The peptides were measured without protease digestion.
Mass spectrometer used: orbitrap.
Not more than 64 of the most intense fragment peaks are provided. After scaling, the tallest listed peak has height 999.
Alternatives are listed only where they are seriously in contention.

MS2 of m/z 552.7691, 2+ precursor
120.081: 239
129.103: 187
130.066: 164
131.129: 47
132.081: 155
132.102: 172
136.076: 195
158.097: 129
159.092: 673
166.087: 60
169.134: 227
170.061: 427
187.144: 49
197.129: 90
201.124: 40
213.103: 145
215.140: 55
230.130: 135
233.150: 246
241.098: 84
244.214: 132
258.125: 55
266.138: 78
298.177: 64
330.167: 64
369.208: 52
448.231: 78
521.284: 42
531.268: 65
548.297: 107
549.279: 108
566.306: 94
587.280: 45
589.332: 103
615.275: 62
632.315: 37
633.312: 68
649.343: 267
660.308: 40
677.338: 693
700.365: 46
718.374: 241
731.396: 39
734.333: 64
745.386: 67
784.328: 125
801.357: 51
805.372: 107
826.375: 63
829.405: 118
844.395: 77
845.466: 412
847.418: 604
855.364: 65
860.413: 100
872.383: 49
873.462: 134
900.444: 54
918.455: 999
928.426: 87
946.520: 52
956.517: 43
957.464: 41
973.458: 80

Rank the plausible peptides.
WAEEREATL
Confidence: 99%
Could also be: nothing close

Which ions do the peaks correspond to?
132.10 y1
159.09 Imm-W
215.14 y2-H2O
230.13 a2
233.15 y2
258.13 b2
589.33 y5
700.37 y6-H2O
718.37 y6
784.33 b6-NH3
801.36 b6
829.41 y7-H2O
847.42 y7
855.36 b7-NH3
900.44 y8-H2O
918.46 y8
Likely co-fragmented peptide: RYQTQPVTL/2 at m/z 553.30, with b3 448.23, b4 549.28, b5 677.34, b7 873.46